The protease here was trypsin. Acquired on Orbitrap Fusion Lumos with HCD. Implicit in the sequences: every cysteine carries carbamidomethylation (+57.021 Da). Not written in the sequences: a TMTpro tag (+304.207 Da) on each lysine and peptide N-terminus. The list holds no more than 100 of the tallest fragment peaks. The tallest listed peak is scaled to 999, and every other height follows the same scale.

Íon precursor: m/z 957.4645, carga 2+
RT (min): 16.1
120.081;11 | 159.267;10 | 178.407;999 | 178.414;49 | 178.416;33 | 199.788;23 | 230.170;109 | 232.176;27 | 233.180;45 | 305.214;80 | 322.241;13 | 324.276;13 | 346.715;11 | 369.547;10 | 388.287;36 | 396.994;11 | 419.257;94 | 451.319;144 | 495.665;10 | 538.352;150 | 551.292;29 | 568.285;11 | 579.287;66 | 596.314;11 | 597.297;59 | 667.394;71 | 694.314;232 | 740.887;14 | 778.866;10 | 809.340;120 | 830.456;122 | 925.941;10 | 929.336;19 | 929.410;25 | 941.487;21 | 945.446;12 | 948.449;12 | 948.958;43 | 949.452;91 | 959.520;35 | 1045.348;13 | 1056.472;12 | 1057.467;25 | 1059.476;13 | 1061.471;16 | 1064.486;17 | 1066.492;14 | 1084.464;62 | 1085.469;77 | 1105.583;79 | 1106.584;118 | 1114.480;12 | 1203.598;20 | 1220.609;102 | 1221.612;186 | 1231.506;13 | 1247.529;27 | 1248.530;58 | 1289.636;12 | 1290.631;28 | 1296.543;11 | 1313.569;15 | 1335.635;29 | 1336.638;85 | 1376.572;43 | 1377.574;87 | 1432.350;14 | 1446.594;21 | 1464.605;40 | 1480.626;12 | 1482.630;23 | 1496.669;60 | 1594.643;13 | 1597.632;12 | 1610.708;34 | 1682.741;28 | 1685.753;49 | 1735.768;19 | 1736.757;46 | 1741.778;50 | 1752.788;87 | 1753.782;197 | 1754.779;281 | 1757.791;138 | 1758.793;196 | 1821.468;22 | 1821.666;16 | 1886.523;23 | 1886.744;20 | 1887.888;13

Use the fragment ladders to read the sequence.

The precursor at m/z 957.4645 with charge 2+ has a neutral mass of 1912.914 Da.

y-ion ladder, read starting at the C-terminus, from H2O plus a proton (19.018):
y1 451.319: +432.301 = K(+304.21)
y2 538.352: +87.033 = S
y3 667.394: +129.042 = E
y4 830.456: +163.062 = Y
y6 1105.583: +275.127 = a gap that could be F + Q
y7 1220.609: +115.026 = D
y8 1335.635: +115.026 = perhaps D
From the last y ion to the whole peptide (MH+): 578.29 = a gap that could be C(+57.02) + N, after taking off the terminal +304.21

b ions in order from the N-terminus, measured from a proton (1.007):
b1 419.257: +418.250 = N with the terminal +304.21
b2 579.287: +160.030 = C(+57.02)
b3 694.314: +115.027 = perhaps D
b4 809.340: +115.026 = D
b6 1084.464: +275.124 = a gap that could be F + Q
b7 1247.529: +163.065 = Y
b8 1376.572: +129.043 = E
Remaining mass between the last b ion and MH+ - H2O: 519.34 = a gap that could be K(+304.21) + S

The steps fix NC(115.027 Da)D(275.124 Da)YESK, where a mass stands for residues that they leave open.

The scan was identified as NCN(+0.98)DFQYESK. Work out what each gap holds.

115.027 Da is N(+0.98), whose residues add up to 115.027.
275.124 Da is FQ, whose residues add up to 275.127.
Total: 1912.912 Da calculated, 1912.914 Da from the precursor.

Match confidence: 0.99
Peaks accounted for:
  120.081 imm F
  305.214 whole tag
  419.257 b1
  451.319 y1
  538.352 y2
  551.292 a2
  579.287 b2
  667.394 y3
  694.314 b3
  809.340 b4
  830.456 y4
  941.487 y5-NH3
  948.449 p-H2O 2+
  1056.472 a6
  1084.464 b6
  1085.469 b6 isotope
  1105.583 y6
  1220.609 y7
  1247.529 b7
  1335.635 y8
  1376.572 b8